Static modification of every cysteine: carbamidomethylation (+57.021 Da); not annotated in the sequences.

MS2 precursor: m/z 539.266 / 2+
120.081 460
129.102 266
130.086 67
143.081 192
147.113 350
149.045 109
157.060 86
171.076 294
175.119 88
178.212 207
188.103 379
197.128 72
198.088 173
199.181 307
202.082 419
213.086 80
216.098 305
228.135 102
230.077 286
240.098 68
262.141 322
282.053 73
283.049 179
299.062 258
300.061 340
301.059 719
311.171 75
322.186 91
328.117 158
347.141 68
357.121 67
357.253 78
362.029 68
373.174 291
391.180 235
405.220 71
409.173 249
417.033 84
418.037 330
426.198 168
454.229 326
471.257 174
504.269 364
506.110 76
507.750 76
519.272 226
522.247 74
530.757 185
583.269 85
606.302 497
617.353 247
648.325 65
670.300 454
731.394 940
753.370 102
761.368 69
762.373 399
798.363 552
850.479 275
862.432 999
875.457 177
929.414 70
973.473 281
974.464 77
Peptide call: NTMNLLEDK [almost certain]
Modifications: none
Elemental formula: C44H76N12O17S
Protein match: Dystrophin-like (LOC113506467, A0A7E5WY61)
Species: Trichoplusia ni
Ions assigned: {"147.113": "y1", "262.141": "y2", "391.180": "y3", "504.269": "y4", "617.353": "y5", "731.394": "y6", "862.432": "y7", "216.098": "b2", "347.141": "b3", "129.102": "y1-H2O", "130.086": "y1-NH3", "373.174": "y3-H2O", "198.088": "b2-H2O", "188.103": "a2", "530.757": "parent-NH3++"}

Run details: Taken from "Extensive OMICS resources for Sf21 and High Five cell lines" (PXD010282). The study covers Spodoptera frugiperda and Trichoplusia ni. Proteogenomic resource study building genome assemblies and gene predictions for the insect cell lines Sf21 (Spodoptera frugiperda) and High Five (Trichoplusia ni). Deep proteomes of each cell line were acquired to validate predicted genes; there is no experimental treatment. The proteins underwent trypsin digestion. Peaks come from MaxQuant's processed lists, in which most multiply charged fragments are given as 1+.